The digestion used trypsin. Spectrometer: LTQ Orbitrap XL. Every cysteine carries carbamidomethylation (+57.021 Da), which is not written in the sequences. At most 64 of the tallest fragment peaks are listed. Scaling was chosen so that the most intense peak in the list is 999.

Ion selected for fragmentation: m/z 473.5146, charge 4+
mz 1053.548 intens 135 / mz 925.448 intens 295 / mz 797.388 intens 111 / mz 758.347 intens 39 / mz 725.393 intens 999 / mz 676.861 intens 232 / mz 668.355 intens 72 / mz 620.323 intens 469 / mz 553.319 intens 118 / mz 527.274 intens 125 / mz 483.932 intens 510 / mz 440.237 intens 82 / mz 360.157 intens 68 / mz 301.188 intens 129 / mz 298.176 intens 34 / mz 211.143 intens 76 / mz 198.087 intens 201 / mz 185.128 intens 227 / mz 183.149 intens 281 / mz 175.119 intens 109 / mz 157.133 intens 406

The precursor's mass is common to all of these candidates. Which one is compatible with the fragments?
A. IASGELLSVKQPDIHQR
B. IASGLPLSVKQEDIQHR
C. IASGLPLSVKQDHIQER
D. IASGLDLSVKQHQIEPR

B, sequence IASGLPLSVKQEDIQHR. Looking at matched b and y ions, we get 5 for A, 12 for B, 10 for C and 4 for D.

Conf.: confident
Fragment annotation: 157.133 is a2, 175.119 is y1, 183.149 is internal-LP-CO, 185.128 is b2, 211.143 is internal-LP, 298.176 is internal-PLS, 440.237 is y3, 483.932 is y12 3+, 527.274 is y8 2+, 553.319 is y4, 620.323 is y10 2+, 676.861 is y11 2+, 725.393 is y12 2+, 797.388 is y6, 925.448 is y7, 1053.548 is y8